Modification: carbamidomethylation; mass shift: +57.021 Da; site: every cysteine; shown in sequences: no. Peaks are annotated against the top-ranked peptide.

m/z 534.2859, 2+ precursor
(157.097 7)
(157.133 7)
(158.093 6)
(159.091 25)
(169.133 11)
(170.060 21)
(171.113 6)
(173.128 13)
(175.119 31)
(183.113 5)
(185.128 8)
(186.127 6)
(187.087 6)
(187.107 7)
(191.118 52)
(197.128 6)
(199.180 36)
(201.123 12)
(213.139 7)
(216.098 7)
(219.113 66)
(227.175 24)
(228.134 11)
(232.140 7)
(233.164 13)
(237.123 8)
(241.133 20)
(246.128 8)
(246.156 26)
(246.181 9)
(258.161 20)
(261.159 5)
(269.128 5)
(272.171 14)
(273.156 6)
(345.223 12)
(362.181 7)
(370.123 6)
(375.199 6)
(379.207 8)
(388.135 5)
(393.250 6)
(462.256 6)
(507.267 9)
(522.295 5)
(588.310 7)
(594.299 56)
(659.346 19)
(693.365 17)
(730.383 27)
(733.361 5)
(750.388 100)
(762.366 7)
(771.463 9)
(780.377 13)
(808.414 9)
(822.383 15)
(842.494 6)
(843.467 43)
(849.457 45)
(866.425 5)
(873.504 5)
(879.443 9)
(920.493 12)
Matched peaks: 175.119 [y1+]; 232.140 [y2+]; 379.207 [y3+]; 507.267 [y4+]; 594.299 [y5+]; 693.365 [y6+]; 750.388 [y7+]; 849.457 [y8+]; 920.493 [y9+]; 219.113 [b2+]; 375.199 [b4+]; 158.093 [y1-NH3+]; 362.181 [y3-NH3+]; 733.361 [y7-NH3+]; 191.118 [a2+]; 157.097 [VG internal]; 171.113 [AV internal]; 187.107 [VS internal]; 216.098 [SQ internal]; 228.134 [AVG internal]
Peptide matches: {"FAVGVSQFGR": "99%"}
Elemental formula: C49H74N14O13
Precursor mass error: +1.2 ppm
Share of listed intensity explained: 46%
Bonds covered: 9 of 9
Measured neutral mass: 1066.557 Da
Residues whose order the peaks leave open: none

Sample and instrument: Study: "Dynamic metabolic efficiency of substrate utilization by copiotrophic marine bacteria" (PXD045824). Species listed for the study: Alteromonas macleodii and Ruegeria pomeroyi DSS-3. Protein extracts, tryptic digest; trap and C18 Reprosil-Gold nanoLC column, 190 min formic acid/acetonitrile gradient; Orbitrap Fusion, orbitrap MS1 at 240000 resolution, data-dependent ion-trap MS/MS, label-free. The sample: strain: DSS-3; material: cells; medium: acetate. Protein digestion was performed with trypsin. MS/MS acquired on Orbitrap Fusion.